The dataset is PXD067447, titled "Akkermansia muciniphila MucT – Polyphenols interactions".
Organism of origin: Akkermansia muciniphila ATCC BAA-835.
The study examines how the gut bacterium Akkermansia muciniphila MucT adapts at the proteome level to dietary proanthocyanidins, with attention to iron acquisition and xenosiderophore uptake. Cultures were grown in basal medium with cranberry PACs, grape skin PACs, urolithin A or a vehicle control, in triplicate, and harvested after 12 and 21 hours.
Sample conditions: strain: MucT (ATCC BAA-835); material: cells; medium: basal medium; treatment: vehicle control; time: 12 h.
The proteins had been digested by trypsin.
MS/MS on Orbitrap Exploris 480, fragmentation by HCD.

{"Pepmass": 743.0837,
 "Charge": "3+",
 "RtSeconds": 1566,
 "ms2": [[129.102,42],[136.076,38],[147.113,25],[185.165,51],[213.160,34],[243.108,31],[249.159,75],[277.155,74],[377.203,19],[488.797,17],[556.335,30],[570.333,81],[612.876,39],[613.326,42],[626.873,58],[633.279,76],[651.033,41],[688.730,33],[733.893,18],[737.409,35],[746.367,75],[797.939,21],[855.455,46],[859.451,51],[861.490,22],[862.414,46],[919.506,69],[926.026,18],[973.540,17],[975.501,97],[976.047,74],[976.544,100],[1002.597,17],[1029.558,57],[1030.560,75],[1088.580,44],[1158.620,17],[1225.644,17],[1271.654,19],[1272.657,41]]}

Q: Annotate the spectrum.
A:
147.11,y1
377.20,y3
862.41,y7
975.50,y8
1088.58,y9
1225.64,y10
613.33,y10++
733.89,y13++
797.94,y14++
855.46,y15++
919.51,y16++
976.05,y17++
651.03,y17+++
688.73,y18+++
277.16,b2
1002.60,b9
570.33,b10++
626.87,b11++
926.03,b16++
976.54,b17++
129.10,y1-H2O
249.16,a2
737.41,prec-NH3+++
136.08,Imm-Y

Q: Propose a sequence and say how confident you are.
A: YLLKDKAGIHIINLEETEK
Match probability: 0.99
Also possible: none found
Likely interfering peptide: LVNQGLILGEDGQK, charge 2, m/z 742.41; its peaks: b2 213.16, y7 746.37, y8 859.45, y10 1029.56, y12 1271.65